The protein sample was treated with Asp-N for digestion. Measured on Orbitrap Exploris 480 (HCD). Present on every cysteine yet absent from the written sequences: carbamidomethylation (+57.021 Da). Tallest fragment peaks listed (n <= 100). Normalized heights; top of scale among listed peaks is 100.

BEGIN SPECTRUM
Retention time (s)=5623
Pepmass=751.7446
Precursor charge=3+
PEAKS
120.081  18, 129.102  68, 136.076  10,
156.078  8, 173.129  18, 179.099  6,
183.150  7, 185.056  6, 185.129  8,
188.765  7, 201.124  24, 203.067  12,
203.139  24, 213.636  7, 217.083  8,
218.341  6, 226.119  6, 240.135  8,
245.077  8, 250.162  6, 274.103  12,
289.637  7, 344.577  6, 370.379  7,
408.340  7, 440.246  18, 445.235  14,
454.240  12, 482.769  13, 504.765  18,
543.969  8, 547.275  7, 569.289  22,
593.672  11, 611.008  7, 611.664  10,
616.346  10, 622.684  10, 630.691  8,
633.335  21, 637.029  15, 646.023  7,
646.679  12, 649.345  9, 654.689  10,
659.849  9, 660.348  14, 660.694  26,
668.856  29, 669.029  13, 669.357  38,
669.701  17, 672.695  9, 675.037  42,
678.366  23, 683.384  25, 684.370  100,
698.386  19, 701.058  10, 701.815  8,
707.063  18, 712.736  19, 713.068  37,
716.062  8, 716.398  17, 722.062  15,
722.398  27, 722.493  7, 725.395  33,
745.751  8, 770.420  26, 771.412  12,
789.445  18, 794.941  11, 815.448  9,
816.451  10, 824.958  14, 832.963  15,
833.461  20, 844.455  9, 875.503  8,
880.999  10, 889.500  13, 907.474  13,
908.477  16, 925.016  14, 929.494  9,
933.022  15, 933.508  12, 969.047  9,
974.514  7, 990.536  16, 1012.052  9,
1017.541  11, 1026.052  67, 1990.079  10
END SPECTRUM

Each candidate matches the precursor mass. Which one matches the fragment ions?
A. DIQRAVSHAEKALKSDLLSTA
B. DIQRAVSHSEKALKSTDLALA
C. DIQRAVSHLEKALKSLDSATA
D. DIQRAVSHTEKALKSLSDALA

Candidate D.

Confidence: 0.99
Fragment ions:
1026.05,b19++
669.36,b12++ M+1
725.40,b13++
668.86,b12++
770.42,b7
683.38,b6
203.14,y2
201.12,a2
569.29,b10++
633.34,b11++
833.46,b15++ M+1
504.77,b9++
789.45,b14++
716.40,b13-H2O++
990.54,b18++
832.96,b15++
933.02,b17++
660.35,b12-NH3++
445.24,b8-H2O++
907.47,b8
889.50,b16++
454.24,b8++
274.10,internal SDA
1017.54,b19-NH3++
881.00,b16-NH3++
659.85,b12-H2O++
185.13,y2-H2O
745.75,parent-H2O+++